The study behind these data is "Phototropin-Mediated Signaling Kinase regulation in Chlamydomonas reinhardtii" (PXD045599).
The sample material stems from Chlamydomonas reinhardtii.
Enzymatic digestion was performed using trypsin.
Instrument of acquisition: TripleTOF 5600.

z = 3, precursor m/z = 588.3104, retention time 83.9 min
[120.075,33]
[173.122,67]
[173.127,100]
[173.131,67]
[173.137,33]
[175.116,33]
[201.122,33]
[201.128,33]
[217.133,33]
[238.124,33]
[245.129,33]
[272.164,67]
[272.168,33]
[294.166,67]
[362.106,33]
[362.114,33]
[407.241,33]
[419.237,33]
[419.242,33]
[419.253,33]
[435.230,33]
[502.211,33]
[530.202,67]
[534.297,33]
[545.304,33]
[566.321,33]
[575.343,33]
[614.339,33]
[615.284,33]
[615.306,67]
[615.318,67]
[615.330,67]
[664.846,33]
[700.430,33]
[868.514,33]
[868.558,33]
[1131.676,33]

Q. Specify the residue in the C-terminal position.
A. R = arginine.

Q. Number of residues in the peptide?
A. 16 residues in total.

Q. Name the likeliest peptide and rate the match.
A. SLAYVPPS[+79.9663]PALPAPFR (prob. 99%)

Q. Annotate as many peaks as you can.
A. y(1) at 175.116, y(3) at 419.242, y(5)^2+ at 294.166, y(6) at 700.430, y(8) at 868.514, y(11)^2+ at 615.306, y(12)^2+ at 664.846, b(2) at 201.122, b(3) at 272.164, b(4) at 435.230, b(5) at 534.297, y(11)-98^2+ at 566.321, a(2) at 173.127, internal PPS[+79.9663] at 362.114, internal PPS[+79.9663]PA at 530.202

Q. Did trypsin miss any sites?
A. There are none.

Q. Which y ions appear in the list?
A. y1, y3, y5, y6, y8, y11 and y12.